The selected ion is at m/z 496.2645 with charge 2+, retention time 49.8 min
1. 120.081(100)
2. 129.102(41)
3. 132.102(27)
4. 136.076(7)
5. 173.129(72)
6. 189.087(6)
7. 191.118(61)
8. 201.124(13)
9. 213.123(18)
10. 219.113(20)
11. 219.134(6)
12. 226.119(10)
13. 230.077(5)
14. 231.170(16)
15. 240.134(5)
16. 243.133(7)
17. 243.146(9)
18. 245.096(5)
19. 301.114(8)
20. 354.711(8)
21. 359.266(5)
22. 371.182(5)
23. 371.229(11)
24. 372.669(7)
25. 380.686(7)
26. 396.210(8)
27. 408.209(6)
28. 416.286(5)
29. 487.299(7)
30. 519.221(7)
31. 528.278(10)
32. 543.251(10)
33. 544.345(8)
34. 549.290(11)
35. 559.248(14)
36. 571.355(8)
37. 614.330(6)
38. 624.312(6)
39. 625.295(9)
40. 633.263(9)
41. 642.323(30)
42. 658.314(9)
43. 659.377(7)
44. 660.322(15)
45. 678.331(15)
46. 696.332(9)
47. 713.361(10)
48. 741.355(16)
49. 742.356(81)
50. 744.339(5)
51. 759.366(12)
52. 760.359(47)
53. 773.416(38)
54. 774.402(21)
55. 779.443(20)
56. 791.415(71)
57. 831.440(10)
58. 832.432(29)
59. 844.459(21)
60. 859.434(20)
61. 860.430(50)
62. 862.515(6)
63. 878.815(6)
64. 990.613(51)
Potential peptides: {"FANDANKVL": "99%"}
PTMs: none
Elemental formula: C44H70N12O14
Monoisotopic mass: 990.5134 Da
Error: +1.0 ppm
Marked peaks: immonium F at 120.081 | y1 at 132.102 | a2 at 191.118 | b2 at 219.113 | y2 at 231.170 | internal AND at 301.114 | y3 at 359.266 | b7-NH3++ at 372.669 | b5 at 519.221 | y5 at 544.345 | b6 at 633.263 | y6 at 659.377 | b7-NH3 at 744.339 | y7 at 773.416 | a8 at 832.432 | y8 at 844.459 | b8 at 860.430

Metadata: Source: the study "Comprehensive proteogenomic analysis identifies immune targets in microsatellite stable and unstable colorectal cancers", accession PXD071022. Taxon: Homo sapiens. Experimental condition: material: primary tumor tissue (colon); clinical group: colorectal adenocarcinoma; extract: HLA class I peptides (W6/32 immunoprecipitation). Digestion enzyme: none used. Data acquired on Orbitrap Ascend.